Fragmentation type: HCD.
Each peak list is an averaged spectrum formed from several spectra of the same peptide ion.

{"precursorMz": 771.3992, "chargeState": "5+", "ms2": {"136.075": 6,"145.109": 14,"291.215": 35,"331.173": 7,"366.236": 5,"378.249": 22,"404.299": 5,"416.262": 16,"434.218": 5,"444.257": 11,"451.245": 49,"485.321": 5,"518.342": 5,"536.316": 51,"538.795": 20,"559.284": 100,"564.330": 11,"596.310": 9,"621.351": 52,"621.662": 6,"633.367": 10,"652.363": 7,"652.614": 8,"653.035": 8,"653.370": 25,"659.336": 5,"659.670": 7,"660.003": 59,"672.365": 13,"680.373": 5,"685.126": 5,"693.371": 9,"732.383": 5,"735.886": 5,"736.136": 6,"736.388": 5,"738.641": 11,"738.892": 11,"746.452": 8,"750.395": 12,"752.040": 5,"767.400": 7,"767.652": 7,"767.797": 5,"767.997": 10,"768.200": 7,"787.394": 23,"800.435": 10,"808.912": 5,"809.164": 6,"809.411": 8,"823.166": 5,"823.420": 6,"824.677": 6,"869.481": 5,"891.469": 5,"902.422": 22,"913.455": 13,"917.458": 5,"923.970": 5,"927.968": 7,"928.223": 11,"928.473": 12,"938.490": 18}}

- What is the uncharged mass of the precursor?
  A neutral mass of 3851.960 Da follows from (m/z − 1.00728) × 5.

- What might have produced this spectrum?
  - [iTRAQ4plex]-EGLDIDDSEEAK[iTRAQ4plex]K[iTRAQ4plex]DFETLK[iTRAQ4plex]AEYEGLC[Carbamidomethyl]K[iTRAQ4plex] [99%]

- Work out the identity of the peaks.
  y1 (291.215), y2 (451.245), y3 (564.330), y4 (621.351), y5 (750.395), y6 (913.455), y9(2+) (693.371), y11(2+) (800.435), y13(2+) (938.490), y17(3+) (869.481), b2 (331.173), b3 (444.257), b4 (559.284), b5 (672.365), b6 (787.394), b7 (902.422), b13(3+) (621.662), b14(3+) (660.003), b16(3+) (752.040), b18(3+) (823.420), y2-17 (434.218), y5-18 (732.383), a3 (416.262), p-18(5+) (767.797), p-17(5+) (767.997), Imm-Y (136.075), tag ion (145.109), p-17(5+) iso1 (768.200)

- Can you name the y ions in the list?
  y1, y2, y3, y4, y5, y6, y9, y11, y13 and y17.

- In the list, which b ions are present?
  b2, b3, b4, b5, b6, b7, b13, b14, b16 and b18.

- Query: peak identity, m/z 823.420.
  The peak at m/z 823.420 is the ion b18(3+), which here means the first 18 residues (EGLDIDDSEEAKKDFETL), charge 3+.